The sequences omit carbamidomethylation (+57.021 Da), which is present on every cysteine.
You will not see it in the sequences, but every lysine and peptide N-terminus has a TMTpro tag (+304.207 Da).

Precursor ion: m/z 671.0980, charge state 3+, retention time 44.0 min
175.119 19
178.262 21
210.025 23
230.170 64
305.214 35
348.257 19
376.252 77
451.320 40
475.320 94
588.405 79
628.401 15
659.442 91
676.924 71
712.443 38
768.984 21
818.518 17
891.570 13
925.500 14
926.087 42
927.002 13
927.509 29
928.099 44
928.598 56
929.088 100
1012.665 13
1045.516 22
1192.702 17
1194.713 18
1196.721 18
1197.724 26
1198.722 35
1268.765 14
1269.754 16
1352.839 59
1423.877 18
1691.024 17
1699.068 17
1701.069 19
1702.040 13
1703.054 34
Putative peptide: AVIAPSGVEKK
Posterior probability: 99%
Molecular formula: C73[13C]21H162N16[15N]6O24
Theoretical neutral mass: 2010.2659 Da
Share of listed intensity explained: 49%
Backbone bonds with an ion: 7 of 10
Protein match: NADH dehydrogenase [ubiquinone] 1 beta subcomplex subunit 11, mitochondrial (Ndufb11, O09111)
Measured neutral mass: 2010.272 Da
Order not fixed by the main ion series: S6-V8, E9-K10
Labelled peaks:
m/z 475.32: b2
m/z 659.44: b4
m/z 588.41: b3
m/z 376.25: b1
m/z 676.92: y7++
m/z 1352.84: y7
m/z 451.32: y1
m/z 712.44: y8++
m/z 305.21: whole tag
m/z 768.98: y9++
m/z 348.26: a1
m/z 1423.88: y8
m/z 818.52: y10++
m/z 628.40: y6++
m/z 1012.67: y3

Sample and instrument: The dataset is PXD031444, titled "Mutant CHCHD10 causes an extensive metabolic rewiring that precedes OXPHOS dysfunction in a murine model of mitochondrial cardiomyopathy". The analysed material came from Mus musculus. Digestion was done with trypsin. Instrument and fragmentation method: Orbitrap Fusion Lumos, HCD.